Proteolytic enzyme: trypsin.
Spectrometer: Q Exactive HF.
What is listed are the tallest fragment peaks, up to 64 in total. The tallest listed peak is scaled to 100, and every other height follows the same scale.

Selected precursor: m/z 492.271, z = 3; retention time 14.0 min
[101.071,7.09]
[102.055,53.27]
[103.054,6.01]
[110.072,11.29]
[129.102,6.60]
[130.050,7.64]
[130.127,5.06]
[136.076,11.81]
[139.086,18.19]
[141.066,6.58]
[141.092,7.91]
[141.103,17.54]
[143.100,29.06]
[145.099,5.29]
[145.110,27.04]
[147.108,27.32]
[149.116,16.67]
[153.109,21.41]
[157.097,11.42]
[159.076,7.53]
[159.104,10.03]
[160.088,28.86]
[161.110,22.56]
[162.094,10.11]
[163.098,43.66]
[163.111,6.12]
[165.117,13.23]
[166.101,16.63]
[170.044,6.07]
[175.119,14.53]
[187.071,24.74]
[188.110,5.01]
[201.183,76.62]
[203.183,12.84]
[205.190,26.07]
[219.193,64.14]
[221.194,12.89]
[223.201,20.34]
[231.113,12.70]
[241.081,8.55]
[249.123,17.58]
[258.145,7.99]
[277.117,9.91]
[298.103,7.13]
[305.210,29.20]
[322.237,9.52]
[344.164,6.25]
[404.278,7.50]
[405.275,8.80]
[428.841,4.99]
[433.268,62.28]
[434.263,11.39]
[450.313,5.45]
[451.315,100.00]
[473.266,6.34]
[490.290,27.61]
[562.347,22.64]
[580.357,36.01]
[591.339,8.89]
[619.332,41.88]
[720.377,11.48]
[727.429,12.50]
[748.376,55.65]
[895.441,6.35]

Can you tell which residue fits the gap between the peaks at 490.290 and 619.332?
The residue mass of glutamate (E) is 129.043, which matches the gap of 129.042.

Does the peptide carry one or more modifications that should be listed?
Yes. Modification list: an iTRAQ 8-plex tag on the N-terminus and an iTRAQ 8-plex tag on K7.

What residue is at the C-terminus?
K (lysine).

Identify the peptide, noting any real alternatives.
[iTRAQ8plex]-QGEEFEK[iTRAQ8plex] [99%]

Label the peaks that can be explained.
* 101.071 = Imm-Q
* 102.055 = Imm-E
* 305.210 = whole tag
* 405.275 = a1
* 433.268 = b1
* 451.315 = y1
* 473.266 = b2-NH3
* 490.290 = b2
* 562.347 = y2-H2O
* 580.357 = y2
* 591.339 = a3
* 619.332 = b3
* 720.377 = a4
* 727.429 = y3
* 748.376 = b4
* 895.441 = b5